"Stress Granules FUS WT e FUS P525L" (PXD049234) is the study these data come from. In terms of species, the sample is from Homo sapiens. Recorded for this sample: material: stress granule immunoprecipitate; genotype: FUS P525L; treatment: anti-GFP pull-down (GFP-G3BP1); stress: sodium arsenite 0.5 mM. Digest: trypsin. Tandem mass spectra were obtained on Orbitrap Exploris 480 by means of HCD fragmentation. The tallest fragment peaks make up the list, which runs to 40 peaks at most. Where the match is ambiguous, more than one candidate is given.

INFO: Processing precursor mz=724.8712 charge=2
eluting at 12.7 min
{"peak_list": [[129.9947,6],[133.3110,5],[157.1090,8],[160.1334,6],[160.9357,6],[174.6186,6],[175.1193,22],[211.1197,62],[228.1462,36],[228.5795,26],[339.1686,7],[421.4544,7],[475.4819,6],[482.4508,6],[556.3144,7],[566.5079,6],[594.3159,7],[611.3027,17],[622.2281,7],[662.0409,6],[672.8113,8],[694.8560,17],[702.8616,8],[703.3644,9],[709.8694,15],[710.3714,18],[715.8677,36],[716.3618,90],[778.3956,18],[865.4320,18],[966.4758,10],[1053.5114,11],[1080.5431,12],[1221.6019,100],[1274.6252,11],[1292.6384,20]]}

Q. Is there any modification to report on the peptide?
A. No, none.

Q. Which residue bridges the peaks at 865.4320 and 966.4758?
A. The gap amounts to 101.0438; the matching residue is threonine (T) at residue mass 101.0477.

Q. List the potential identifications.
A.
1. ARPASTSPSPGAHGR [99%]

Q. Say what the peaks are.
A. 1221.6019 -> y13; 716.3618 -> prec-NH3++; 211.1197 -> b2-NH3; 228.1462 -> b2; 715.8677 -> prec-H2O++; 175.1193 -> y1; 865.4320 -> y9; 778.3956 -> y8; 611.3027 -> y13++; 1080.5431 -> b12; 1053.5114 -> y11; 1274.6252 -> b14; 966.4758 -> y10; 157.1090 -> y1-H2O; 594.3159 -> y6; 339.1686 -> internal PSPG

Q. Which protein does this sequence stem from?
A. Serine/arginine repetitive matrix protein 3 (SRRM3, A6NNA2), residues 465 to 479.

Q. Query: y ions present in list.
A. y1, y6, y8, y9, y10, y11 and y13.

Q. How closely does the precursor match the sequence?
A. The deviation from the calculated m/z of 724.8713 is -0.1 ppm.